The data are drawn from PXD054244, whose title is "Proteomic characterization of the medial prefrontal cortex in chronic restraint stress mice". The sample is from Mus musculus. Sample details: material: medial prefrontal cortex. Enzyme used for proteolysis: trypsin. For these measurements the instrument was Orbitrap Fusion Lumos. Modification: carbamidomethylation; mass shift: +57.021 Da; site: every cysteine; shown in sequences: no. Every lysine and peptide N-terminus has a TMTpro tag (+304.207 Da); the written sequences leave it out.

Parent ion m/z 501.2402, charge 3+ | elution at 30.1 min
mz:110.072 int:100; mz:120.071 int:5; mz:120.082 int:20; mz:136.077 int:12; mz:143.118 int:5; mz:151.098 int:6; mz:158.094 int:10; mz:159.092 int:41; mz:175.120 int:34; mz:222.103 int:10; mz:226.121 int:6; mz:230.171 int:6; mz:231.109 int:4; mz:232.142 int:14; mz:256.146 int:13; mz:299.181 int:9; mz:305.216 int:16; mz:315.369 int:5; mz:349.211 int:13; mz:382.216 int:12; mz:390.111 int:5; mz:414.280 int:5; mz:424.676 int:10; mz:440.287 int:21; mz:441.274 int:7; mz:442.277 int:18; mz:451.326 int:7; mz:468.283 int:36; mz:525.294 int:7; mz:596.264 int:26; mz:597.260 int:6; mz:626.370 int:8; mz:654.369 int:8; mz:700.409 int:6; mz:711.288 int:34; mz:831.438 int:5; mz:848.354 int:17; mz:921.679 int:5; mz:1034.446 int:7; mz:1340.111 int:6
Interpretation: YWHDNCFR (firm, 99%)
Elemental formula: C62[13C]7H93N17[15N]2O17S; Taxon: Mus musculus; Precursor neutral mass: 1500.699 Da; Order taken from the database: N5-F7
Fragment assignments: y1 +R (175.120), y4 +NCF (596.264), y5 +D (711.288), y6 +H (848.354), y6++ (424.676), y7 +W (1034.446), b1 +Y (468.283), b2 +W (654.369), y1-NH3 (158.094), a1 (440.287), a2 (626.370), internal DNC (390.111), imm. H (110.072), imm. F (120.082), imm. Y (136.077), imm. W (159.092), intact tag (305.216)